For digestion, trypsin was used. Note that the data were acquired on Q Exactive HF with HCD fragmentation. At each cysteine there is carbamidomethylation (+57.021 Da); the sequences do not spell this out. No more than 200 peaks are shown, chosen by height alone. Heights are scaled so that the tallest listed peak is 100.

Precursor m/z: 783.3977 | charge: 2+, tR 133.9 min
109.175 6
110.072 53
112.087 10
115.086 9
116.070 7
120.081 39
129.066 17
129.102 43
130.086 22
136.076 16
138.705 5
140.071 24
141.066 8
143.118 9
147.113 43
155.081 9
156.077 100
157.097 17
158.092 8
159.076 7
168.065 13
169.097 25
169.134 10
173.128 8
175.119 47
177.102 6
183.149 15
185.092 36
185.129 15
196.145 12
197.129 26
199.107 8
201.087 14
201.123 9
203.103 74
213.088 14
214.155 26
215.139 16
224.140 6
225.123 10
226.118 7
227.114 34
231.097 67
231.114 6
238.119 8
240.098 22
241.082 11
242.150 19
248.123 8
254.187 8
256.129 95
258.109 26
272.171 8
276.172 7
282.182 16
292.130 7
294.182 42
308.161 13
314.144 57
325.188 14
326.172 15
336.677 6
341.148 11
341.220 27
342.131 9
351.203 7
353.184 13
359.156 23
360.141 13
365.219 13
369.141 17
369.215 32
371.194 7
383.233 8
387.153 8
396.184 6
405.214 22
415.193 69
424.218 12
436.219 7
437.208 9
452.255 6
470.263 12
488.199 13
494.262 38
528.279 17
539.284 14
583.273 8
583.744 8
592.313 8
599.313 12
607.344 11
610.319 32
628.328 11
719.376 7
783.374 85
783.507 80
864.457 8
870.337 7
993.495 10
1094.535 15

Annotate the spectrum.
y1 +K = 147.113; y2 +F = 294.182; y4 +AE = 494.262; y5 +I = 607.344; y8 +EEQ = 993.495; y9 +T = 1094.535; b2 +TE = 231.097; b3 +Q = 359.156; y1-18 = 129.102; y1-17 = 130.086; y2-18 = 276.172; y3-18 = 405.214; y7-17^2 = 424.218; b2-18 = 213.088; b3-18 = 341.148; b3-17 = 342.131; a2 = 203.103; internal EQL-18 = 353.184; internal TEE = 360.141; internal EEQ-18 = 369.141; internal EQL = 371.194; internal EEQ = 387.153; internal TEEQ = 488.199; Imm-F = 120.081

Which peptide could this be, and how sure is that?
TEQLTEEQIAEFK
ID confidence: 0.99

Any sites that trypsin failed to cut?
There are none.

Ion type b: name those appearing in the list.
b2 and b3.

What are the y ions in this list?
y1, y2, y4, y5, y8 and y9.